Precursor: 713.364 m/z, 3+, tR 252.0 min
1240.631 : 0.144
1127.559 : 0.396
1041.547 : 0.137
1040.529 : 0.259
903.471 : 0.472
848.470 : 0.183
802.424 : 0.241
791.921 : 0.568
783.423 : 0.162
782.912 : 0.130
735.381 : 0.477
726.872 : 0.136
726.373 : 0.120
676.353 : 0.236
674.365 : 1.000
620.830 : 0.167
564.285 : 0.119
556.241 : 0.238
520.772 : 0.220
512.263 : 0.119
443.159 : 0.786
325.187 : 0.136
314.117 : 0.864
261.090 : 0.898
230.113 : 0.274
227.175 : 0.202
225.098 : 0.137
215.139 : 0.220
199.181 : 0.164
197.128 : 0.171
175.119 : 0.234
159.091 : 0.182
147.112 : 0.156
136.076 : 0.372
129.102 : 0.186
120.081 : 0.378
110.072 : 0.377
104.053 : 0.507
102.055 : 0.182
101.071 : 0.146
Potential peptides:
* [Gln->pyro-Glu]-QAMEILTQLSHTQPTLGMR [confident]
Intensity explained: 84%
Measured neutral mass: 2137.070 Da
Fragment annotation: 101.071 imm(Q), 102.055 imm(E), 104.053 imm(M), 110.072 imm(H), 175.119 y1, 197.128 internal LT-H2O, 199.181 internal IL-CO, 215.139 internal LT, 225.098 internal SH, 227.175 internal IL, 230.113 internal TQ, 261.090 internal ME, 314.117 b3, 443.159 b4, 520.772 y9++, 556.241 b5, 564.285 y10++, 620.830 y11++, 674.365 y6, 676.353 y18+++, 726.373 y13-H2O++, 726.872 y13-NH3++, 735.381 y13++, 782.912 y14-H2O++, 791.921 y14++, 802.424 y7, 848.470 y15++, 903.471 y8, 1040.529 y9, 1127.559 y10

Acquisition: The material is from Homo sapiens. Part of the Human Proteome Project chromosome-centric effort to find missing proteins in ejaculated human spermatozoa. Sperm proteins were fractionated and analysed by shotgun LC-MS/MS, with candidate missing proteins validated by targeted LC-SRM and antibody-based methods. Sample details: material: ejaculated spermatozoa. Digestion: trypsin. The spectra were recorded with HCD fragmentation.